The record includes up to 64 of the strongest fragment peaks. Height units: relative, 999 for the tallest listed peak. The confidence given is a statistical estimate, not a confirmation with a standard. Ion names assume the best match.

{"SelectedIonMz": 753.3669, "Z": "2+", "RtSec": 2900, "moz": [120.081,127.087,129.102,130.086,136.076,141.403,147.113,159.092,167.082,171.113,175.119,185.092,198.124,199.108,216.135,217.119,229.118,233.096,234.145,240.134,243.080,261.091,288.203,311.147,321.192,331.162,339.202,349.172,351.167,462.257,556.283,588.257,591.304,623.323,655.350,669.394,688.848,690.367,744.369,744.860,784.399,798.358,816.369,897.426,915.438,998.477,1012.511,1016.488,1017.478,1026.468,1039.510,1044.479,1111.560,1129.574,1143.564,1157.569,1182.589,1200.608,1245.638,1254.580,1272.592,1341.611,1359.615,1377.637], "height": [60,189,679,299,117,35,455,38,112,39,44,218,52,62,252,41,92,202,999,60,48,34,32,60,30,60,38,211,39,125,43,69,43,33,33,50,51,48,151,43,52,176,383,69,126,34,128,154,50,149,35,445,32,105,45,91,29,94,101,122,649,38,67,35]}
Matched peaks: 234.145 (y2), 129.102 (y1-H2O), 1272.592 (b12), 147.113 (y1), 1044.479 (b10), 816.369 (b8), 130.086 (y1-NH3), 216.135 (y2-H2O), 349.172 (y3), 233.096 (a2), 798.358 (b8-H2O), 1016.488 (a10), 744.369 (p-H2O^2+), 1026.468 (b10-H2O), 915.438 (b9), 462.257 (y4), 1254.580 (b12-H2O), 1129.574 (a11), 1245.638 (y12), 229.118 (internal LD), 1157.569 (b11), 897.426 (b9-H2O), 588.257 (b6), 1359.615 (b13), 331.162 (y3-H2O), 688.848 (y13^2+), 243.080 (b2-H2O), 690.367 (y6), 744.860 (p-NH3^2+), 591.304 (y5), 217.119 (y2-NH3), 1341.611 (b13-H2O), 261.091 (b2), 623.323 (y12^2+)
Putative peptide: EMGGGRLDVELDSK
Conf.: 0.99
Lower-ranked matches: nothing close
Modified residues: none | Formula: C61H104N18O24S | Calculated mass: 1504.7192 Da | Mass error: +0.1 ppm | Intensity explained: 78% | Cleavages seen: 9 of 13 | Source protein: Lipoprotein (TDE_2188, Q73KM9) | Location: 454-467 | Order not shown by the fragments: G3-R6, L7-D8

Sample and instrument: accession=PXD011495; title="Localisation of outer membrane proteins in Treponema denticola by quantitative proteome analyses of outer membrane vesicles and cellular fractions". Material from Treponema denticola ATCC 35405 was analysed. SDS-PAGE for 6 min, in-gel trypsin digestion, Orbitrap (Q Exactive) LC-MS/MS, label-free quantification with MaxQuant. Sample details: strain: ATCC 35405. Cleavage enzyme: trypsin. Tandem mass spectra were obtained on Q Exactive by means of HCD fragmentation.